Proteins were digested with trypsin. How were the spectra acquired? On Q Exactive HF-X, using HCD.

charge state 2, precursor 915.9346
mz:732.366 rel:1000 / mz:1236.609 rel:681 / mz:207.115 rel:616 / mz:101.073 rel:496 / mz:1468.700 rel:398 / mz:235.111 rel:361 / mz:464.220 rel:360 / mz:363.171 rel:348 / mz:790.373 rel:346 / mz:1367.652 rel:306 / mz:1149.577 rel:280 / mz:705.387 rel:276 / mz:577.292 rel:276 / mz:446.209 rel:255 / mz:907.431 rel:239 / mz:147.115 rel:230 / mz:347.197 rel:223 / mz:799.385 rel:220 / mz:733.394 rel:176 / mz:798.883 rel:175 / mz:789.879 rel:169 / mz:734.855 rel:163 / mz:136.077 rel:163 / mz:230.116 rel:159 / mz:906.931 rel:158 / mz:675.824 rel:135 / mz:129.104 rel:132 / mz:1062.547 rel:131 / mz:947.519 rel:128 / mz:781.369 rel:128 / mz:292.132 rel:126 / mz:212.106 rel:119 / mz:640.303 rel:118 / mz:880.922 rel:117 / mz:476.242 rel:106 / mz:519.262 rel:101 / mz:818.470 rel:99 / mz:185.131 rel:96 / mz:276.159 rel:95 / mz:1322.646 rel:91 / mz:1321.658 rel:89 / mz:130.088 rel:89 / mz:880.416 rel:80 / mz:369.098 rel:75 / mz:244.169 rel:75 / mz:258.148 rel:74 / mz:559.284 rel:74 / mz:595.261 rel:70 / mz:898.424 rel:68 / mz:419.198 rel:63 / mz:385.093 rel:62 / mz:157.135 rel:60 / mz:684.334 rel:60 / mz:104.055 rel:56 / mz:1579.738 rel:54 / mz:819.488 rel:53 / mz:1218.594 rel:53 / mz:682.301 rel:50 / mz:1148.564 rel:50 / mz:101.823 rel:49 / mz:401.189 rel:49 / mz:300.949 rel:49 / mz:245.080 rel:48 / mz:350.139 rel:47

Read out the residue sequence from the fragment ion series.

The precursor appears at m/z 915.9346 with charge 2+; its neutral mass is 1829.855 Da.

y ladder as read from the C-terminus, with water plus a proton (19.018) as the base:
y1 147.115: +128.097 = K
y2 276.159: +129.044 = E
y3 347.197: +71.038 = A
y4 476.242: +129.045 = E
y5 577.292: +101.050 = T
y6 705.387: +128.095 = K
y7 818.470: +113.083 = L/I
y8 947.519: +129.049 = E
y9 1062.547: +115.028 = D
y10 1149.577: +87.030 = S
y11 1236.609: +87.032 = S
y12 1367.652: +131.043 = M
y13 1468.700: +101.048 = T
Last y ion to whole peptide (MH+): 362.16 = an unread stretch

b series read N-terminus first; origin at a proton (1.007):
b2 235.111: +234.104 = a gap (could be A + Y, or F + S, or H + P, in either order)
b3 363.171: +128.060 = Q
b4 464.220: +101.049 = T
b5 595.261: +131.041 = M
b6 682.301: +87.040 = S

Sequence with mass gaps: (234.104 Da)QTMSSDELKTEAEK. Leu and Ile weigh the same, so both are written L.

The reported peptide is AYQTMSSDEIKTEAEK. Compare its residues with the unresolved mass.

- AY: calculated 234.100, observed 234.104
Whole peptide: calculated 1829.835 Da, measured 1829.855.

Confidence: high, 99%
Interpreted peaks:
1236.609,y(11)
207.115,a(2)
101.073,Q immonium
1468.700,y(13)
235.111,b(2)
464.220,b(4)
363.171,b(3)
790.373,y(14)-17^2
1367.652,y(12)
1149.577,y(10)
705.387,y(6)
577.292,y(5)
446.209,b(4)-18
907.431,precursor-17^2
147.115,y(1)
347.197,y(3)
799.385,y(14)^2 iso1
798.883,y(14)^2
789.879,y(14)-18^2
734.855,y(13)^2
136.077,Y immonium
230.116,int. QT
906.931,precursor-18^2
129.104,y(1)-18
1062.547,y(9)
947.519,y(8)
292.132,int. YQ
212.106,int. QT-18
880.922,y(15)^2 iso1
476.242,y(4)
818.470,y(7)
276.159,y(2)
130.088,y(1)-17
880.416,y(15)^2
258.148,y(2)-18
559.284,y(5)-18
595.261,b(5)
684.334,y(12)^2
104.055,M immonium
1579.738,y(14)-17
1218.594,y(11)-18
682.301,b(6)
245.080,int. DE